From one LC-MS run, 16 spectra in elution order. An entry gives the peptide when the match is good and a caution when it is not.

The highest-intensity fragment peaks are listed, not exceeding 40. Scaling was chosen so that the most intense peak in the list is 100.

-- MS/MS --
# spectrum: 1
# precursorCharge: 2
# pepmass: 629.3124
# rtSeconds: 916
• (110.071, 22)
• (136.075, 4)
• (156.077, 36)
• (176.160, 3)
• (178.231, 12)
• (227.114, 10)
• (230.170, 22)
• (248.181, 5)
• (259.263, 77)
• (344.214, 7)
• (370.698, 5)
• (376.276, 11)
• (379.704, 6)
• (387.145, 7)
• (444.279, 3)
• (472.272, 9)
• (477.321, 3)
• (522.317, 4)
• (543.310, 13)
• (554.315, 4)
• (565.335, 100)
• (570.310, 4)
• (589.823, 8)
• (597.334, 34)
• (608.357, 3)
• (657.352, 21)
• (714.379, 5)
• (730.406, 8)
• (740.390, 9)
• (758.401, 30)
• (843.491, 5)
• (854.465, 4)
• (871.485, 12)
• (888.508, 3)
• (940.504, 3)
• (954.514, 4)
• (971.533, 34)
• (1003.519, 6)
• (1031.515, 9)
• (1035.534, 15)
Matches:
1. [TMT6plex]-NQANTIC[Carbamidomethyl]AH, probability 0.99
Labelled peaks:
- imm. H, 110.071
- y1, 156.077
- y2, 227.114
- cleaved tag, 230.170
- b1, 344.214
- y3, 387.145
- a2, 444.279
- b2, 472.272
- b3, 543.310
- b4, 657.352
- a5, 730.406
- b5-18, 740.390
- b5, 758.401
- a6, 843.491
- b6-17, 854.465
- b6, 871.485
- a7, 1003.519
- b7, 1031.515

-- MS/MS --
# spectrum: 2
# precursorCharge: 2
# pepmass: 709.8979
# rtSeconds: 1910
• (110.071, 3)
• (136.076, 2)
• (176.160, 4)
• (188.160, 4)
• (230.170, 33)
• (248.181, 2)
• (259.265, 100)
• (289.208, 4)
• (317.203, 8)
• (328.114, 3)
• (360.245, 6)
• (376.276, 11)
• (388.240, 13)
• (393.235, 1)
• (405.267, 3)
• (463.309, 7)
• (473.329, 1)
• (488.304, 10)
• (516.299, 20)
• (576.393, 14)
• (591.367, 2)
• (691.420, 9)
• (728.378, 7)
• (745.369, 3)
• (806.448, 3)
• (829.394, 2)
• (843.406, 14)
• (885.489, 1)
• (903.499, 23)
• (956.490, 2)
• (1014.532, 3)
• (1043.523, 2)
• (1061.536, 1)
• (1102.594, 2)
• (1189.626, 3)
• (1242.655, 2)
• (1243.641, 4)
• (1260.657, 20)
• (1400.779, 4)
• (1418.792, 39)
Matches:
1. [TMT6plex]-SAQPDDLSK[TMT6plex], probability 0.99
Labelled peaks:
- cleaved tag, 230.170
- a1, 289.208
- b1, 317.203
- internal PDD, 328.114
- a2, 360.245
- y1, 376.276
- b2, 388.240
- y2, 463.309
- a3, 488.304
- b3, 516.299
- y3, 576.393
- y4, 691.420
- b5, 728.378
- y5, 806.448
- b6, 843.406
- y6-18, 885.489
- y6, 903.499
- b7, 956.490
- y7-17, 1014.532
- b8, 1043.523
- y8, 1102.594
- precursor, 1418.792

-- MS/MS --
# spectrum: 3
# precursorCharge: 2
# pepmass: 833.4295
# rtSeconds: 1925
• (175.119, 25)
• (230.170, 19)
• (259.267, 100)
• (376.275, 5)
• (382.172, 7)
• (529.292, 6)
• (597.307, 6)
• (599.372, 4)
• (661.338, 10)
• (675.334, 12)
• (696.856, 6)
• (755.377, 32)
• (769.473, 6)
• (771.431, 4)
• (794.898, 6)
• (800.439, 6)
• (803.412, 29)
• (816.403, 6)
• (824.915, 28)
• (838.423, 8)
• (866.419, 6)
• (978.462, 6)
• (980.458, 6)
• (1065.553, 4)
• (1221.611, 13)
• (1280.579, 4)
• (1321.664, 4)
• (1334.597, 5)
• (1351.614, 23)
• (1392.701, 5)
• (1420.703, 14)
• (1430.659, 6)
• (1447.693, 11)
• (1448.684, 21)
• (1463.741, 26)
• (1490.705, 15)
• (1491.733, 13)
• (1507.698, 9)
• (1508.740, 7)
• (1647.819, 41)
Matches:
1. [TMT6plex]-GNQVSENLQQAAR with a sodium ion in place of a proton (+21.982 Da) (unlocalised), probability 0.90
Labelled peaks:
- y1, 175.119
- cleaved tag, 230.170
- b3, 529.292
- y7, 800.439
- precursor-17^2, 824.915
- a6, 838.423
- b6, 866.419
- b7, 980.458
- b9, 1221.611
- a11, 1392.701
- b11, 1420.703
- a12, 1463.741
- b12, 1491.733

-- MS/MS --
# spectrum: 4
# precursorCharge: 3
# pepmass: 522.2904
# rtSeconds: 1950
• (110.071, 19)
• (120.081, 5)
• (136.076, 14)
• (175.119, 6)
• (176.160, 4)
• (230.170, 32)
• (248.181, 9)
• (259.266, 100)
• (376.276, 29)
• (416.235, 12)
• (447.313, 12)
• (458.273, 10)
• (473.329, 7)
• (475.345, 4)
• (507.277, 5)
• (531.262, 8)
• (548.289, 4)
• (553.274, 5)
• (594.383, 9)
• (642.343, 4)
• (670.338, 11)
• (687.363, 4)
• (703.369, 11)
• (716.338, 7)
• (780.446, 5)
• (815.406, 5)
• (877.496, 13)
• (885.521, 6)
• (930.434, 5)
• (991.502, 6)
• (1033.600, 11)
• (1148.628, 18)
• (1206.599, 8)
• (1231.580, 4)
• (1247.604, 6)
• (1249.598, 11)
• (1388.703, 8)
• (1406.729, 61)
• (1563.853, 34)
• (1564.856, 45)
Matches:
1. [TMT6plex]-ADDRPGEFAK[TMT6plex] selected as M+1, probability 0.99
Labelled peaks:
- imm. F, 120.081
- cleaved tag, 230.170
- y1, 376.276
- b2, 416.235
- y2, 447.313
- b3, 531.262
- y3, 594.383
- b4-17, 670.338
- b4, 687.363
- y5, 780.446
- y6, 877.496
- y7, 1033.600
- y8, 1148.628
- precursor, 1563.853
- precursor isotope, 1564.856

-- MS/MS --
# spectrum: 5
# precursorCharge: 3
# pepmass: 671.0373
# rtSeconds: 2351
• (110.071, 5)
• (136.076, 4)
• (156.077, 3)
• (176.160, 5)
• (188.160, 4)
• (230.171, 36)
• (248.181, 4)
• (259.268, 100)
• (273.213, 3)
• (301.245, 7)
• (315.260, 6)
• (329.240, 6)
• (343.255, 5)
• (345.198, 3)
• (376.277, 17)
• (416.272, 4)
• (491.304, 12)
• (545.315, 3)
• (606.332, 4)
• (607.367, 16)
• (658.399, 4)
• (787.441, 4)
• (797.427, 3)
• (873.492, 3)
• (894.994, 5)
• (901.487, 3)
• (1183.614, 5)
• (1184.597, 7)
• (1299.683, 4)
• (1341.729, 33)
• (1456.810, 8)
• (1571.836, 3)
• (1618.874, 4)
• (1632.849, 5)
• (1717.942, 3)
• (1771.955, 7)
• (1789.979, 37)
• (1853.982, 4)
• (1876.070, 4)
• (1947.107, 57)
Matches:
1. [TMT6plex]-VSLEENM[Oxidation]K[TMT6plex]N[Deamidated]DK[TMT6plex], probability 0.85
2. other, probability 0.15
Labelled peaks:
- cleaved tag, 230.171
- a1, 301.245
- b1, 329.240
- y1, 376.277
- b2, 416.272
- y2, 491.304
- y3, 606.332
- b4, 658.399
- b5, 787.441
- a6, 873.492
- b6, 901.487
- b9-64, 1456.810
- b10-64, 1571.836
- y10-64, 1618.874

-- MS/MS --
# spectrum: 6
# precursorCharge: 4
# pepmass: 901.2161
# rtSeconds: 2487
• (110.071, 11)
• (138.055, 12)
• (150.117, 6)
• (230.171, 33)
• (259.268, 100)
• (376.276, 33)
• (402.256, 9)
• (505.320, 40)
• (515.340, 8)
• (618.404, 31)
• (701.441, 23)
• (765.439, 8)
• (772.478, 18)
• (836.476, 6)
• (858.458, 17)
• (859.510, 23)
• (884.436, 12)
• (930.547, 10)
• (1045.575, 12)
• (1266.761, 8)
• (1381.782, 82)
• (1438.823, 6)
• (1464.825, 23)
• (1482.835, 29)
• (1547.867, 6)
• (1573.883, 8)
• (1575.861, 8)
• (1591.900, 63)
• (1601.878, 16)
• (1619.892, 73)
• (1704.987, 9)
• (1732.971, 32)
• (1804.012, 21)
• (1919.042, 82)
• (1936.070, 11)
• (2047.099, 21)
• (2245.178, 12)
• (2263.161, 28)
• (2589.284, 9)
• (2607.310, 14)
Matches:
1. [TMT6plex]-TAIHK[TMT6plex]QEDTHLADQTDTQDASAM[Oxidation]IEK[TMT6plex] selected as M+1, probability 0.95
Labelled peaks:
- imm. H, 110.071
- cleaved tag, 230.171
- y1, 376.276
- b2, 402.256
- y2, 505.320
- b3, 515.340
- y3, 618.404
- y4-64, 701.441
- y4, 765.439
- y5-64, 772.478
- y5, 836.476
- y6-64, 859.510
- y7-64, 930.547
- y8-64, 1045.575
- b7, 1266.761
- b8, 1381.782
- b9-18, 1464.825
- b9, 1482.835
- a10, 1591.900
- b10-18, 1601.878
- b10, 1619.892
- a11, 1704.987
- b11, 1732.971
- b12, 1804.012
- b13, 1919.042
- b14, 2047.099
- b16-18, 2245.178
- b16, 2263.161
- b19-18, 2589.284
- b19, 2607.310

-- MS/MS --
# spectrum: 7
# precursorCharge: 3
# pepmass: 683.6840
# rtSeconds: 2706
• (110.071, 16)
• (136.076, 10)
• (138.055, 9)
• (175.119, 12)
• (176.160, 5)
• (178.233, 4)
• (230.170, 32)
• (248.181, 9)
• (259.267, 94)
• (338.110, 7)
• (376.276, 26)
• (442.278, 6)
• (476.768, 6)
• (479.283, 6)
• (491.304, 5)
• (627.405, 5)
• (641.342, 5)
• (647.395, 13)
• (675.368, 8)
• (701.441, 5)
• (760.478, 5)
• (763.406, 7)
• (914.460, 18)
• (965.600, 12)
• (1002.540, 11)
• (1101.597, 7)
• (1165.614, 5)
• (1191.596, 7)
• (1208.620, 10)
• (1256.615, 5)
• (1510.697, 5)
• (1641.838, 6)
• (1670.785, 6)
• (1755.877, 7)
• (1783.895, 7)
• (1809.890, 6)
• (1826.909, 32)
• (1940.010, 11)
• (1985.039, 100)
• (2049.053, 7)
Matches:
1. [TMT6plex]-NYAM[Oxidation]AATEAGTPEVK[TMT6plex] plus a sodium ion in place of a proton (+21.982 Da), site not determined, probability 0.40
2. [TMT6plex]-TSHMDIGRGTGC[Carbamidomethyl]GNK[TMT6plex], probability 0.20
3. other, probability 0.40
Another sequence also explains some of the peaks.
Labelled peaks under the best match:
- imm. Y, 136.076
- cleaved tag, 230.170
- y1, 376.276
- a2, 479.283
- y4, 701.441
- y9-17, 1165.614
- b13-64, 1510.697
- y14-64, 1641.838

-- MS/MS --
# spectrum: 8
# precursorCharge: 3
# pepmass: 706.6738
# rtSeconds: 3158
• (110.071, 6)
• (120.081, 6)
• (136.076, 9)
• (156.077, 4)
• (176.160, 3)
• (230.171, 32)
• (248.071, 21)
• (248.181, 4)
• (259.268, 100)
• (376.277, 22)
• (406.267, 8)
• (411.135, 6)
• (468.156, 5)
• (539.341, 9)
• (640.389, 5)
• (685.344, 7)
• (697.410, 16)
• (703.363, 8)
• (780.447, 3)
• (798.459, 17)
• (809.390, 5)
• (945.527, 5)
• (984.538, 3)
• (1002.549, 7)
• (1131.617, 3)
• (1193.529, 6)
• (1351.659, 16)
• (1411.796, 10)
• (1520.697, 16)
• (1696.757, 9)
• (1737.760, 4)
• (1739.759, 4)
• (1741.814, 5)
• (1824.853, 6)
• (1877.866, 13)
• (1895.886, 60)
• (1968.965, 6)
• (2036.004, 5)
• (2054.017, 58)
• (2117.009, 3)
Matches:
1. [TMT6plex]-M[Oxidation]FQDSSLSESYAEK[TMT6plex] with a sodium ion in place of a proton (+21.982 Da) (unlocalised), probability 0.25
2. other, probability 0.75
Labelled peaks:
- imm. F, 120.081
- imm. Y, 136.076
- cleaved tag, 230.171
- y1, 376.277
- precursor-64^3, 685.344
- b4-64, 703.363
- y10, 1351.659
- y13, 1741.814

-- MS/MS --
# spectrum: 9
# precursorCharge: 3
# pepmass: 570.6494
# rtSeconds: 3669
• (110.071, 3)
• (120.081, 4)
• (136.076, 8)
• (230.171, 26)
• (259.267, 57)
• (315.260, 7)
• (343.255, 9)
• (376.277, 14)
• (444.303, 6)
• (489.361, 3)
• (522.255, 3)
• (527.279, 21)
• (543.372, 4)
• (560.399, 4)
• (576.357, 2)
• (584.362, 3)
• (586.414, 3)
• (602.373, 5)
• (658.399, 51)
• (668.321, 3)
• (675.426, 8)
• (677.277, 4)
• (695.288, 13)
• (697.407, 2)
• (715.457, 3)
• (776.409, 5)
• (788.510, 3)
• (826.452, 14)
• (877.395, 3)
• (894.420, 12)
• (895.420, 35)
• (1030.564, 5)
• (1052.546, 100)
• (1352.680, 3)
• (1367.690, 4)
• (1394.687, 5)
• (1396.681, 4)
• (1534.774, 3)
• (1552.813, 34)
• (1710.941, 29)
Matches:
1. [TMT6plex]-ITVDPEEVAEK[TMT6plex] plus a sodium ion in place of a proton (+21.982 Da), site not determined, probability 0.90
Labelled peaks:
- cleaved tag, 230.171
- a1, 315.260
- b1, 343.255
- y1, 376.277
- b2, 444.303
- b3, 543.372
- y3, 576.357
- b4, 658.399
- y4, 675.426
- internal PEE[Cation:Na]VAE, 677.277
- y5, 826.452
- y7, 1052.546
- y10, 1367.690

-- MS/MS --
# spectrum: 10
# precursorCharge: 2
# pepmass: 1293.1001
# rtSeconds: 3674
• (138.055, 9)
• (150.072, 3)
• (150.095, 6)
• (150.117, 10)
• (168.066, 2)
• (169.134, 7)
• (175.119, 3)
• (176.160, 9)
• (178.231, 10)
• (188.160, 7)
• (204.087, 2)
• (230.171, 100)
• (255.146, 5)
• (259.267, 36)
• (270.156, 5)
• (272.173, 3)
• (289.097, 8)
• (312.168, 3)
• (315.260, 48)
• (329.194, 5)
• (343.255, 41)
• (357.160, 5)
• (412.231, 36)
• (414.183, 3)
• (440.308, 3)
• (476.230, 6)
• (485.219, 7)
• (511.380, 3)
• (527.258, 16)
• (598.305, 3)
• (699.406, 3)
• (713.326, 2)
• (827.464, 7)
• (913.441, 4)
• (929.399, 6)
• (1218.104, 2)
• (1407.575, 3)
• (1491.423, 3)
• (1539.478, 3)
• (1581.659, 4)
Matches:
1. [TMT6plex]-IPVC[Carbamidomethyl]GAISSYNAESEADDM[Oxidation]GPR selected as M+1, probability 0.90
Labelled peaks:
- y1, 175.119
- cleaved tag, 230.171
- y2-17, 255.146
- y2, 272.173
- internal C[Carbamidomethyl]GA, 289.097
- y3-17, 312.168
- a1, 315.260
- y3, 329.194
- b1, 343.255
- internal PVC[Carbamidomethyl], 357.160
- y4-64, 412.231
- internal PVC[Carbamidomethyl]G, 414.183
- b2, 440.308
- y4, 476.230
- internal PVC[Carbamidomethyl]GA, 485.219
- a3, 511.380
- y5-64, 527.258
- internal PVC[Carbamidomethyl]GAI, 598.305
- b4, 699.406
- y7-64, 713.326
- b6, 827.464
- y9-64, 929.399

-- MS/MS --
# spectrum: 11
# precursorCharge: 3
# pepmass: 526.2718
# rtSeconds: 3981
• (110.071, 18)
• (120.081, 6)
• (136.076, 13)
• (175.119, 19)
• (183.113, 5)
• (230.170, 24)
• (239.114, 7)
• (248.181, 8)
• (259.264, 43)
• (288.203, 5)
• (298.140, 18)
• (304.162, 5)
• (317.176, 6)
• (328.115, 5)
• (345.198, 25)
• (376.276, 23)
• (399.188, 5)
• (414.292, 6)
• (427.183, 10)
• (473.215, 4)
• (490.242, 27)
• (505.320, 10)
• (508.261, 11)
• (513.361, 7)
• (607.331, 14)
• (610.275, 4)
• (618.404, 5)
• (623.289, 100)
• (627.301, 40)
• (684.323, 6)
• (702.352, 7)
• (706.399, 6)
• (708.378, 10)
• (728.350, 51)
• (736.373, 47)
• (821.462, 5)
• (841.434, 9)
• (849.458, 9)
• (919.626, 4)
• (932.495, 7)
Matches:
1. [TMT6plex]-N[Deamidated]YDLITHWER, probability 0.99
Labelled peaks:
- imm. H, 110.071
- imm. Y, 136.076
- y1, 175.119
- cleaved tag, 230.170
- internal TH, 239.114
- y2, 304.162
- b1, 345.198
- y3-17, 473.215
- y3, 490.242
- b2, 508.261
- y4-17, 610.275
- b3, 623.289
- y4, 627.301
- a4, 708.378
- y5, 728.350
- b4, 736.373
- a5, 821.462
- y6, 841.434
- b5, 849.458
- b6-18, 932.495

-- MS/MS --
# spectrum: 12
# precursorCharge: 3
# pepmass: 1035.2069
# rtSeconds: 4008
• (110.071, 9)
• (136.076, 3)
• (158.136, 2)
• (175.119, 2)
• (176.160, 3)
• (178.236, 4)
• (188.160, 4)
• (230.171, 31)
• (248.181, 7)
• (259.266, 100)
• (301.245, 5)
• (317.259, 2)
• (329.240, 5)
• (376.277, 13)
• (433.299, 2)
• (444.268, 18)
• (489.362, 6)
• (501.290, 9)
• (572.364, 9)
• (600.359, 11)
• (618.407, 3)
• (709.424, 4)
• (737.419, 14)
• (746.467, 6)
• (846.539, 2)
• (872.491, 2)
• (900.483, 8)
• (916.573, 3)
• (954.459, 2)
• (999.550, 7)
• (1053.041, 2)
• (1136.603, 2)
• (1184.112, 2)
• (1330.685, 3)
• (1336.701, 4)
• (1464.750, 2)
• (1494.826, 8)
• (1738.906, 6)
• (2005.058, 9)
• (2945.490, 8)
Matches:
1. [TMT6plex]-VDGVHYVHLDEDRYEEAVGAELK[TMT6plex] selected as M+2, probability 0.99
Labelled peaks:
- imm. H, 110.071
- imm. Y, 136.076
- cleaved tag, 230.171
- a1, 301.245
- b1, 329.240
- y1, 376.277
- b2, 444.268
- y2, 489.362
- b3, 501.290
- a4, 572.364
- b4, 600.359
- y3, 618.407
- a5, 709.424
- b5, 737.419
- y5, 746.467
- a6, 872.491
- b6, 900.483
- y7, 916.573
- b7, 999.550
- b8, 1136.603

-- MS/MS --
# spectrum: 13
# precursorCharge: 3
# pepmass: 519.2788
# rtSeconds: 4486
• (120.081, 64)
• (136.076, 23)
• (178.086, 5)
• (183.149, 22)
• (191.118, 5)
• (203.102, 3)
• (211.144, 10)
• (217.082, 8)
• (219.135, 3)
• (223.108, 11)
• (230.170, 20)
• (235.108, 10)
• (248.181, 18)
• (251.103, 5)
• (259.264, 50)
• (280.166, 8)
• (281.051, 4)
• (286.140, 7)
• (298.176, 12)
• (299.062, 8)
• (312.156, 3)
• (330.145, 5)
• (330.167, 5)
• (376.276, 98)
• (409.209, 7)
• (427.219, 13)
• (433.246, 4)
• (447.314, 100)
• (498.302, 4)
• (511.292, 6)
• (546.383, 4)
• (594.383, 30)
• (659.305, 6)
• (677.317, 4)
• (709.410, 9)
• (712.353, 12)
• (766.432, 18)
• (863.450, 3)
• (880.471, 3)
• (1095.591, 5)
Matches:
1. YSPISELGDFAK[TMT6plex], probability 0.99
Labelled peaks:
- imm. F, 120.081
- imm. Y, 136.076
- internal PI-28, 183.149
- internal PI, 211.144
- internal SE, 217.082
- a2, 223.108
- cleaved tag, 230.170
- b2, 251.103
- internal SPI-18, 280.166
- internal LGD, 286.140
- internal SPI, 298.176
- internal ISE-18, 312.156
- b3-18, 330.145
- internal ISE, 330.167
- y1, 376.276
- internal PISE, 427.219
- y2, 447.314
- y3, 594.383
- b6-18, 659.305
- b6, 677.317
- y4, 709.410
- y5, 766.432
- y8, 1095.591

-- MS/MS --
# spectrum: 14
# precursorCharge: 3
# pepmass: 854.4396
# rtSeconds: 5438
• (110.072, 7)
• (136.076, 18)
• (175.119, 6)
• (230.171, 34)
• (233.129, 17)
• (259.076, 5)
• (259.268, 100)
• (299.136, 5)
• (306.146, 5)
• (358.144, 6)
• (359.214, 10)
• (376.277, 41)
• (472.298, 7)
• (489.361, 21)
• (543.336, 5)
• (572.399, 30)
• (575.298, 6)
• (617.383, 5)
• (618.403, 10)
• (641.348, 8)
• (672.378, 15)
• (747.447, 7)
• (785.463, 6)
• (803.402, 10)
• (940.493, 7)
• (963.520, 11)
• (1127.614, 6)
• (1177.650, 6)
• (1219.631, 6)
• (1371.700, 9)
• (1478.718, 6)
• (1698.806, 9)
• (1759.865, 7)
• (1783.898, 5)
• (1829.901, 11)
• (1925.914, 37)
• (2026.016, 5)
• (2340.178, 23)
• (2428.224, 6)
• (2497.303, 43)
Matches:
1. [TMT6plex]-ELAEIAGVDAEEYGLNM[Oxidation]LK[TMT6plex] with a sodium ion in place of a proton (+21.982 Da); the site is not settled, probability 0.90
Labelled peaks:
- imm. Y, 136.076
- cleaved tag, 230.171
- b1, 359.214
- y1, 376.277
- b2, 472.298
- y2, 489.361
- b3, 543.336
- y3-64, 572.399
- b4, 672.378
- b5, 785.463
- b12, 1478.718
- b14, 1698.806

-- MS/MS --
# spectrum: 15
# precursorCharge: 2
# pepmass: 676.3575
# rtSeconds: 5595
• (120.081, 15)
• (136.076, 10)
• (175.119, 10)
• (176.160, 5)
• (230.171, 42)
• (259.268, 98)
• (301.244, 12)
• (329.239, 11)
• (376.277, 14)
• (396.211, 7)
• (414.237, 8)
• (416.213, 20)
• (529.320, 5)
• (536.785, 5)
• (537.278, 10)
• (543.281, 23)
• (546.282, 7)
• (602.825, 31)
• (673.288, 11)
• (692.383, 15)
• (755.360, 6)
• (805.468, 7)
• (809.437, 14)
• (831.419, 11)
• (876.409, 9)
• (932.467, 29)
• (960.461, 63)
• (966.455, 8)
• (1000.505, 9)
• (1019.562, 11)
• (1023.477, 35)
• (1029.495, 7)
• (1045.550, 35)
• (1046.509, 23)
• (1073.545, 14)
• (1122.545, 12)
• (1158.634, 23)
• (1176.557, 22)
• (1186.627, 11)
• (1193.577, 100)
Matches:
1. [TMT6plex]-VGPNPDELLF and a sodium ion in place of a proton (+21.982 Da), position not fixed by the fragments, probability 0.90
Labelled peaks:
- imm. F, 120.081
- cleaved tag, 230.171
- a1, 301.244
- b1, 329.239
- y4, 543.281
- y6, 755.360
- b6, 809.437
- a7, 932.467
- b7, 960.461
- y8, 966.455
- y9, 1023.477
- a8, 1045.550
- b8, 1073.545
- a9, 1158.634
- b9, 1186.627

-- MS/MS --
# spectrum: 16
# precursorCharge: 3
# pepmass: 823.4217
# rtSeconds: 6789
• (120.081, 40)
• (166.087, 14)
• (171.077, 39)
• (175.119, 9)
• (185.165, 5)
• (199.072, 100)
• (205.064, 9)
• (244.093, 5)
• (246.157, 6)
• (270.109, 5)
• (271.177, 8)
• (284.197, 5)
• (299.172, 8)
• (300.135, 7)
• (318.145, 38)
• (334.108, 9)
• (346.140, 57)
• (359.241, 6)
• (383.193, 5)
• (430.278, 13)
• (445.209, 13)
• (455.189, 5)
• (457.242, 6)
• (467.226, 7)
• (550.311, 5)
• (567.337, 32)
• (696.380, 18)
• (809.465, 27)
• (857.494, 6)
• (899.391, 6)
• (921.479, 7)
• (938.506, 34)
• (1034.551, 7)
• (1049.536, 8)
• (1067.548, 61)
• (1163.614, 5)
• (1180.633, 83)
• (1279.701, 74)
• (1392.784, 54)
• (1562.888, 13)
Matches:
1. [TMT6plex]-NSLIEAVC[Carbamidomethyl]ELDEELMDK[TMT6plex] selected as M+2, probability 0.40
2. [TMT6plex]-FTVTPPATSWASDLRSSMER, probability 0.20
3. other, probability 0.40
Another sequence also explains some of the peaks.
Labelled peaks under the best match:
- y2^2, 246.157
- b6, 857.494

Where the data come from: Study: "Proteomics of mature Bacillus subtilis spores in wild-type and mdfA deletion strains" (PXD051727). Sample origin: Bacillus subtilis PY79. Recorded for this sample: strain: PY79; material: mature spores; extract: high pH reversed-phase peptide fraction; fraction: 2. enzyme=trypsin. Note that the instrument was Orbitrap Fusion.